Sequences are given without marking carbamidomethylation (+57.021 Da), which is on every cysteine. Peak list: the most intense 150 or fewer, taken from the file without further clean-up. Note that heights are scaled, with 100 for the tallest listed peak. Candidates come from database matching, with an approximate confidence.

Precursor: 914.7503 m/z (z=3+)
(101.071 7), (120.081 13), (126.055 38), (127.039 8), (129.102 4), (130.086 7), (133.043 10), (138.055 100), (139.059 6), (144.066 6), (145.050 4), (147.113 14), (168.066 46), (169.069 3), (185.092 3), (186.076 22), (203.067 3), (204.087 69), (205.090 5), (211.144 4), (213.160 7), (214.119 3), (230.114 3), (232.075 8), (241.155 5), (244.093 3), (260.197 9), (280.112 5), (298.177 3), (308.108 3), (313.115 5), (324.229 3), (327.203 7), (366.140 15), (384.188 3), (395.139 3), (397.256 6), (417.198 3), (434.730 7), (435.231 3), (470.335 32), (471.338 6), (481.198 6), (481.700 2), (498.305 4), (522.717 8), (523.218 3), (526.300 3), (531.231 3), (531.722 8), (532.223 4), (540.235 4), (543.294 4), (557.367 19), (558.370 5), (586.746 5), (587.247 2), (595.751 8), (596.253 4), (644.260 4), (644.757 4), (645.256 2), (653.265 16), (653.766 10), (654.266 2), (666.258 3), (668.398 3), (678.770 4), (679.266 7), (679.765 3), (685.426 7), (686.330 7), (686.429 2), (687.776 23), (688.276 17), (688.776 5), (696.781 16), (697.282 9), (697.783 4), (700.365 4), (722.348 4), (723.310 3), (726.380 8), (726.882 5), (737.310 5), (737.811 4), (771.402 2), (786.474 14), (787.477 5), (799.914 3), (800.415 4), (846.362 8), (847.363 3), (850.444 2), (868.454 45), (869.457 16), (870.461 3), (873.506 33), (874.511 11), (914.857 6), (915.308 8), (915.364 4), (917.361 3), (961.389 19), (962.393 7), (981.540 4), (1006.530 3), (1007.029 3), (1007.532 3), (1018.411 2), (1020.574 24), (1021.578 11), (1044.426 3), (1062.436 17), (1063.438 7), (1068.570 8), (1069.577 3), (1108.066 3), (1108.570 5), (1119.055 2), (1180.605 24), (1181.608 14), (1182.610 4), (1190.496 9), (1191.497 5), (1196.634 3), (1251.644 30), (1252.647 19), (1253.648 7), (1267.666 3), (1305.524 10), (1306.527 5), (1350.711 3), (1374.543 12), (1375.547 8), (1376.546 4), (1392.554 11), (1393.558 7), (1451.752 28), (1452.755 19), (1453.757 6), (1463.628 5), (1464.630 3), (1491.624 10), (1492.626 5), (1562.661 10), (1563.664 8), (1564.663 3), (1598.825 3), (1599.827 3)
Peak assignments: 147.11 = y1 +K; 260.20 = y2 +L; 470.34 = y4 +PL; 557.37 = y5 +S; 685.43 = y6 +Q; 786.47 = y7 +T; 873.51 = y8 +S; 1020.57 = y9 +F; 1180.61 = y10 +C; 1251.64 = y11 +A; 1350.71 = y12 +V; 241.16 = b2 +(+26)-TL; 397.26 = b3 +R; 526.30 = b4 +E; 686.33 = b5 +C; 846.36 = b6 +C; 961.39 = b7 +D; 481.20 = b7^2; 1062.44 = b8 +T; 531.72 = b8^2; 1190.50 = b9 +Q; 595.75 = b9^2; 1305.52 = b10 +D; 653.27 = b10^2; 1392.55 = b11 +S; 696.78 = b11^2; 1491.62 = b12 +V; 1562.66 = b13 +A; 129.10 = y1-18; 130.09 = y1-17; 668.40 = y6-17; 1044.43 = b8-18; 522.72 = b8-18^2; 586.75 = b9-18^2; 644.26 = b10-18^2; 1374.54 = b11-18; 687.78 = b11-18^2; 737.31 = b12-18^2; 213.16 = a2; 498.31 = a4; 1463.63 = a12; 185.09 = internal-SP; 203.07 = internal-DS; 211.14 = internal-PL; 230.11 = internal-TQ; 232.08 = internal-AC; 244.09 = internal-QD; 280.11 = internal-CF-28; 298.18 = internal-SPL; 308.11 = internal-CF; 324.23 = internal-PLL; 395.14 = internal-CFS; 101.07 = imm Q; 120.08 = imm F; 133.04 = imm C(cam); 471.34 = y4+i; 481.70 = b7^2+i; 523.22 = b8-18^2+i; 532.22 = b8^2+i; 558.37 = y5+i; 587.25 = b9-18^2+i; 596.25 = b9^2+i; 644.76 = b10-18^2+i; 645.26 = b10-18^2+2i; 653.77 = b10^2+i; 654.27 = b10^2+2i; 686.43 = y6+i; 688.28 = b11-18^2+i; 688.78 = b11-18^2+2i; 697.28 = b11^2+i; 697.78 = b11^2+2i; 737.81 = b12-18^2+i; 787.48 = y7+i; 847.36 = b6+i; 874.51 = y8+i; 962.39 = b7+i; 1021.58 = y9+i; 1063.44 = b8+i; 1181.61 = y10+i; 1182.61 = y10+2i; 1191.50 = b9+i; 1252.65 = y11+i; 1253.65 = y11+2i; 1306.53 = b10+i; 1375.55 = b11-18+i; 1376.55 = b11-18+2i; 1393.56 = b11+i; 1464.63 = a12+i; 1492.63 = b12+i; 1563.66 = b13+i; 1564.66 = b13+2i
Hits: {"(+26)-TLRECCDTQDSVACFSTQSPLLK": 0.80}
Precursor neutral mass: 2741.229 Da

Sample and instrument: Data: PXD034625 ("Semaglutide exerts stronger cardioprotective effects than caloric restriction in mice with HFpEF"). In terms of species, the sample is from Mus musculus. Experimental condition: material: blood plasma. The digest was prepared with trypsin. For these spectra the fragmentation method was HCD.